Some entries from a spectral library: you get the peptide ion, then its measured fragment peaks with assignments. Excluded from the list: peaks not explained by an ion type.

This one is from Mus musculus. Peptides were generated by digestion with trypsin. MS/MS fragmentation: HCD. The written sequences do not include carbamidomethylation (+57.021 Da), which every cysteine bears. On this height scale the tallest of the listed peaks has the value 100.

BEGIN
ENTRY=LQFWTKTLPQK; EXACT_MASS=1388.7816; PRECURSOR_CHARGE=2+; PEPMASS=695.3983
idx;m/z (Th);RelativeIntensity;ion
1;101.071;13;Imm-Q
2;120.081;32;Imm-F
3;129.102;60;y1-H2O
4;130.086;23;y1-NH3
5;147.113;44;y1
6;159.092;13;Imm-W
7;225.123;23;b2-NH3
8;226.119;24;internal-PQ
9;242.150;100;b2
10;372.225;72;y3
11;389.218;22;b3
12;574.828;20;y9++
13;630.349;22;y10-NH3++
14;815.503;25;y7
15;1001.579;24;y8
16;1148.650;31;y9
END
Estimated confidence: 99%